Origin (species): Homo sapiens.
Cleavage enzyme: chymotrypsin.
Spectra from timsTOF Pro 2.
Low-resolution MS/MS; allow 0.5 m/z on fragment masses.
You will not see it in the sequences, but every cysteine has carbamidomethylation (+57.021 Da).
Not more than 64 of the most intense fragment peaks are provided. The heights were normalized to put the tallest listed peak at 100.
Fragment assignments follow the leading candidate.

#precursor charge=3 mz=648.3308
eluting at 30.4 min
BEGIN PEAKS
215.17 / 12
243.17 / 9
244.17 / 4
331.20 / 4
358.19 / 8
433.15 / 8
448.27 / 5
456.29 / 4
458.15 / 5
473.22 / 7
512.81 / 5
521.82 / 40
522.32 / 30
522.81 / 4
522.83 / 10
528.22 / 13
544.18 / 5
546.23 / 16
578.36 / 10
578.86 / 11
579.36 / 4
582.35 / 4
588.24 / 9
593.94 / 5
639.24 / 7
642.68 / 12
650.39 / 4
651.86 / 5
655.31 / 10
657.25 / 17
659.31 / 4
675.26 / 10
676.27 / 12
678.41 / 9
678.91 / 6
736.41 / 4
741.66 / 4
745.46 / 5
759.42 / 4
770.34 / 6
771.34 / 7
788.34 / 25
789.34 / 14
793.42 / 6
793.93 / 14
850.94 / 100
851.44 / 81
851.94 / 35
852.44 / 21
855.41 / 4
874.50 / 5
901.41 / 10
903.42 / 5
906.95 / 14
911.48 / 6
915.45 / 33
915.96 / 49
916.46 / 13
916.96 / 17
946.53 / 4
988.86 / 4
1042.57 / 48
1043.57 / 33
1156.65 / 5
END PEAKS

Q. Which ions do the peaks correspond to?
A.
  215.17 a2
  243.17 b2
  358.19 b3
  521.82 y9(2+)
  578.36 y10(2+)
  588.24 b5
  642.68 precursor-H2O(3+)
  657.25 b6-H2O
  675.26 b6
  678.41 y12(2+)
  745.46 y6
  770.34 b7-H2O
  788.34 b7
  789.34 b7 isotope
  793.42 y14(2+)
  850.94 y15(2+)
  874.50 y7
  901.41 b8
  915.45 y16(2+)
  1042.57 y9
  1043.57 y9 isotope

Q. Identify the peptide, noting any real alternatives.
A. LEDDDSLLPAEIEDKKL
Confidence: 0.99

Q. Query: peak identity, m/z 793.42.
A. m/z 793.42: y14(2+), the last 14 residues (DDSLLPAEIEDKKL), charge 2+.

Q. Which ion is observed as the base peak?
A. m/z 850.94 is assigned as y15(2+), that is, the last 15 residues (DDDSLLPAEIEDKKL), charge 2+.

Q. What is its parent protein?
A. Interphotoreceptor matrix proteoglycan 2 (IMPG2, Q9BZV3), residues 633 to 649.